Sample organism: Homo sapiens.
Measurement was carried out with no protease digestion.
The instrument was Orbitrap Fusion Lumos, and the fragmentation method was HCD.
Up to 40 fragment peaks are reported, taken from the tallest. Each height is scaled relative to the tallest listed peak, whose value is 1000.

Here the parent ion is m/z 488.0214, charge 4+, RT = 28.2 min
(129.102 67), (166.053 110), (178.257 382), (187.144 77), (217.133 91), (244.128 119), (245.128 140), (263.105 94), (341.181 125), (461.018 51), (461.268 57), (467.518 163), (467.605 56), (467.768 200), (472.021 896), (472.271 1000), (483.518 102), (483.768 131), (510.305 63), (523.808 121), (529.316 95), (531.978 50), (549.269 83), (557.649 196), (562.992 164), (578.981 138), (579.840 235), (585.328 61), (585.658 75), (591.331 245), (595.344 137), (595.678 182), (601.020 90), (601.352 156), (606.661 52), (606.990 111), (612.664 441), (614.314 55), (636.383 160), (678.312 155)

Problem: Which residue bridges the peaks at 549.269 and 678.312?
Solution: A gap of 129.043 fits glutamate (E), residue mass 129.043.

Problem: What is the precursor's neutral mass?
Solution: The neutral mass is 1948.056 Da, from (m/z − 1.00728) × 4.

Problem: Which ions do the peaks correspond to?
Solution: 166.053 y1; 263.105 y2; 549.269 y5; 678.312 y6; 578.981 y15+++; 612.664 y16+++; 523.808 b9++; 636.383 b11++; 467.605 b12+++; 510.305 b13+++; 562.992 b15+++; 595.344 b16+++; 614.314 y6-CH4SO; 187.144 a2; 472.021 precursor-CH4SO++++; 483.518 precursor-H2O++++; 483.768 precursor-NH3++++; 472.271 precursor-CH4SO++++ iso1; 595.678 b16+++ iso1

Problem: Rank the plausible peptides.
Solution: LTGYRVRVTPKEKTGPM[Oxidation], very high, 99%